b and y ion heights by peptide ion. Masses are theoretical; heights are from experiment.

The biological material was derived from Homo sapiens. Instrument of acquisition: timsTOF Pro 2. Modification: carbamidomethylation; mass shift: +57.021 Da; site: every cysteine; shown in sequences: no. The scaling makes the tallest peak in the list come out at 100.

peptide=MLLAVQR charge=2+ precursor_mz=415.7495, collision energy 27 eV
245.132 12 b2
358.216 12 b3
402.246 19 y3
473.283 32 y4
586.367 100 y5
699.451 40 y6

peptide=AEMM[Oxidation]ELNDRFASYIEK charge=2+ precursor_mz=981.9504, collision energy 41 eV
389.239 77 y3
552.303 52 y4
608.205 69 b5
639.335 65 y5
710.372 69 y6
721.290 21 b6
835.332 100 b7
857.440 92 y7
950.359 48 b8
1013.541 60 y8
1242.611 79 y10
1253.529 40 b10
1355.695 60 y11
1687.745 87 b14

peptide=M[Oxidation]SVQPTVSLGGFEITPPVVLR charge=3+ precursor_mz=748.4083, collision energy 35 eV
235.075 26 b2
334.143 19 b3
340.726 35 y6 2+
387.271 17 y3
391.250 60 y7 2+
462.202 27 b4
512.313 32 y9 2+
583.393 18 y5
660.302 24 b6
680.445 100 y6
742.927 25 y14 2+
759.371 44 b7
781.493 70 y7
792.461 5 y15 2+
846.403 30 b8
891.512 35 y17 2+
894.577 25 y8
959.487 12 b9
1016.508 38 b10
1023.620 22 y9
1073.530 11 b11
1170.688 9 y10
1220.598 13 b12
1227.710 9 y11
1349.641 17 b13
1563.772 28 b15

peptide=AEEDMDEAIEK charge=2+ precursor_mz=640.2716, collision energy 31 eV
276.155 18 y2
330.130 20 b3
389.239 15 y3
445.157 16 b4
460.277 6 y4
576.197 11 b5
589.319 34 y5
691.224 19 b6
704.346 71 y6
820.267 6 b7
835.387 48 y7
891.304 9 b8
950.414 77 y8
1004.388 11 b9
1079.456 100 y9
1133.430 9 b10
1208.499 14 y10

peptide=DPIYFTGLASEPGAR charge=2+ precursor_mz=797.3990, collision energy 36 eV
326.171 53 b3
400.230 40 y4
489.234 61 b4
529.273 37 y5
616.305 67 y6
636.303 47 b5
687.342 28 y7
737.350 61 b6
794.372 11 b7
800.426 12 y8
857.448 100 y9
907.456 40 b8
958.495 65 y10
978.493 32 b9
1065.525 7 b10
1105.564 63 y11
1194.568 23 b11
1268.627 48 y12
1291.620 12 b12
1348.642 11 b13

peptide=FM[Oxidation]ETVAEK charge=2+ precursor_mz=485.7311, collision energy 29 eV
276.155 17 y2
295.111 7 b2
347.193 8 y3
424.154 8 b3
446.261 14 y4
525.201 7 b4
547.309 34 y5
624.270 3 b5
676.351 100 y6
695.307 7 b6
823.387 46 y7
824.349 3 b7